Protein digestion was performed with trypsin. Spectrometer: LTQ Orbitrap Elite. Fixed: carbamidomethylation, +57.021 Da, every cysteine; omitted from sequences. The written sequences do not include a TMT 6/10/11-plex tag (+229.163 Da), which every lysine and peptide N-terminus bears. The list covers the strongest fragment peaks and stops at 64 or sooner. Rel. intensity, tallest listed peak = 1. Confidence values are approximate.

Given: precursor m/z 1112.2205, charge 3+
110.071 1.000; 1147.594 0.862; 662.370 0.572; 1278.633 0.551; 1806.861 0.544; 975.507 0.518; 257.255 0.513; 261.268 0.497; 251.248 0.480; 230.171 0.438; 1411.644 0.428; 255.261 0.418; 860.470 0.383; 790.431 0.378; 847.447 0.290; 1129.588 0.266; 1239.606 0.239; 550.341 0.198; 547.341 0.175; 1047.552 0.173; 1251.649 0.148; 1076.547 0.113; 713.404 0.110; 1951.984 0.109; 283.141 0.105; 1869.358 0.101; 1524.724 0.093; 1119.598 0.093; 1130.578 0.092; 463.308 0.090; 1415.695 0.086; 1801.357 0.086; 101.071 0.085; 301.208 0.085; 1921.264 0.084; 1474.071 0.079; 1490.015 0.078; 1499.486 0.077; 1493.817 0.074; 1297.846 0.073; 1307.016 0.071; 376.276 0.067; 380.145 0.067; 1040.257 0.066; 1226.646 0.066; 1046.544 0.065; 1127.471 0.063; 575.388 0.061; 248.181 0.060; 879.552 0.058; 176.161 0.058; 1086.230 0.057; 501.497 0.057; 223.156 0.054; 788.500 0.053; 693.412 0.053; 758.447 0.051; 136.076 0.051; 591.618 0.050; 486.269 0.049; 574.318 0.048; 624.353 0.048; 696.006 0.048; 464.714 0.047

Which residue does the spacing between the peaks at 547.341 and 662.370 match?
Difference 115.029, in line with aspartate (D) (residue mass 115.027).

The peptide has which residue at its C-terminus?
Lysine (K)

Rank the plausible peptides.
1. AFVDQGQATMHLPANIGDYTDFYSSK (high, 99%)

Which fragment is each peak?
Imm-Q = 101.071; Imm-H = 110.071; Imm-Y = 136.076; y2-18^2 = 223.156; intact tag = 230.171; PAN internal = 283.141; b1 = 301.208; y1 = 376.276; DYT internal = 380.145; y2 = 463.308; b3 = 547.341; y3 = 550.341; b4 = 662.370; y4 = 713.404; b5 = 790.431; b6 = 847.447; y5 = 860.470; b7 = 975.507; b8 = 1046.544; y7 = 1076.547; a9 = 1119.598; b9-18 = 1129.588; b9-17 = 1130.578; b9 = 1147.594; y8 = 1239.606; b10 = 1278.633; y10 = 1411.644; b11 = 1415.695; y11 = 1524.724; y14 = 1806.861

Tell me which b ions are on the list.
b1, b3, b4, b5, b6, b7, b8, b9, b10 and b11.